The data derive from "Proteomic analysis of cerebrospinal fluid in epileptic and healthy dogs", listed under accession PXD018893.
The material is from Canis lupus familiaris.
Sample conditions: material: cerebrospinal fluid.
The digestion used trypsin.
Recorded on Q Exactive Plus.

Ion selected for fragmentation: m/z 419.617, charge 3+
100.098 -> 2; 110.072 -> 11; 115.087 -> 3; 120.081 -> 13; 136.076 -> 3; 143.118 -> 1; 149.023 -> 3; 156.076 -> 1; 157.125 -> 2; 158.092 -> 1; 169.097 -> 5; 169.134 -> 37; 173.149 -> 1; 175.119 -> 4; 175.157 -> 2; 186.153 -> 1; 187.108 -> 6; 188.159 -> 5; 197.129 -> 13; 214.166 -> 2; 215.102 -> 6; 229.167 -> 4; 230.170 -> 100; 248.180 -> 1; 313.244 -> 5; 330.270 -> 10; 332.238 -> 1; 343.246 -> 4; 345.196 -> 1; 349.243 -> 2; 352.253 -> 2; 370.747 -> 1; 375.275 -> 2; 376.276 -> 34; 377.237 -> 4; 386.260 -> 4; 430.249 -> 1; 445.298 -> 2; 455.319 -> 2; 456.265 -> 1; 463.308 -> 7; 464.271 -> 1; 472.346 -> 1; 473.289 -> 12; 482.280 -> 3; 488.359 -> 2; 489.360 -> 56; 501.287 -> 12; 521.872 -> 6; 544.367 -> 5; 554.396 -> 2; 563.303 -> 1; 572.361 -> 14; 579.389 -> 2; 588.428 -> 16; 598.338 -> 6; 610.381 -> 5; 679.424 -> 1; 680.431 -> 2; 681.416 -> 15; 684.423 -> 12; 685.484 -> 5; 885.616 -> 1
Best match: VDK[TMT6plex]PVLK[TMT6plex]
Confidence: very strong
Elemental formula: C53[13C]8H107N11[15N]2O14; Calculated mass: 1255.8270 Da; Share of listed intensity explained: 53%; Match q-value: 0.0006; Precursor neutral mass: 1255.829 Da
Marked peaks:
mz,ion
187.108,a(2)
215.102,b(2)
229.167,y(4) 3+
230.170,cleaved tag
343.246,y(4) 2+
376.276,y(1)
489.360,y(2)
521.872,y(5) 2+
544.367,a(3)
572.361,b(3)
579.389,y(6) 2+
588.428,y(3)
685.484,y(4)